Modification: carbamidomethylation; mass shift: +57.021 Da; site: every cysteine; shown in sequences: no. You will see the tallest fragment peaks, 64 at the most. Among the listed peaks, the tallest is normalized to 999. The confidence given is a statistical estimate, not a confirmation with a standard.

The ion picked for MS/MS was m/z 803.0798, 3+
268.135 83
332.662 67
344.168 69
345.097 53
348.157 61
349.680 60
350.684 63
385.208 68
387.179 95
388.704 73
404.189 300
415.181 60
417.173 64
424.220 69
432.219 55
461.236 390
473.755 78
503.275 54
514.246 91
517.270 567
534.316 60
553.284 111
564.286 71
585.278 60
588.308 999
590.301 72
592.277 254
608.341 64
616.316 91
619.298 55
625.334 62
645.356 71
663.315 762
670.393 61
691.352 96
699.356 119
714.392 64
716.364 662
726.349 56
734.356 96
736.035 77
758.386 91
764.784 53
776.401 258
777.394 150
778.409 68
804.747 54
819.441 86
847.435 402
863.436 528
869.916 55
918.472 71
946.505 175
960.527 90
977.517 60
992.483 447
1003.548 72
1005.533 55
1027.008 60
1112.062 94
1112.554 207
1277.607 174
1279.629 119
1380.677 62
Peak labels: 348.16: int(PSY) | 349.68: y_6-H2O++ | 385.21: int(VGDI) | 404.19: y_3 | 415.18: int(GDIE) | 432.22: y_7++ | 461.24: int(IPSY) | 517.27: y_4 | 553.28: y_9++ | 588.31: y_5 | 592.28: int(PSYLM) | 645.36: b_6 | 663.32: int(PSYLMA) | 716.36: y_6 | 758.39: b_7-H2O | 776.40: b_7 | 819.44: a_8 | 847.44: b_8 | 863.44: y_7 | 960.53: b_9 | 992.48: y_8 | 1112.06: y_20++ | 1277.61: y_11
Hits:
1. AIPSYLMAIAVGDIEFQAIDNR, probability 0.99
Modified residues: none
Bond coverage: 13 of 21
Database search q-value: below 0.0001
Source protein: Aminopeptidase N (NU08_1148, A0A444W3V1)
Neutral mass: 2406.218 Da
Residues whose order the peaks leave open: A1-I2, P3-L6, A10-V11, G12-D13, D20-R22

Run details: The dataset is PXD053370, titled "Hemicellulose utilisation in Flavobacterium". The origin of the sample is Flavobacterium sp. F52. Sample conditions: strain: DSM2064 (UW101); material: whole cells; medium: minimal A medium with xyloglucan. Cleavage enzyme: trypsin. Note that the instrument was Orbitrap Fusion.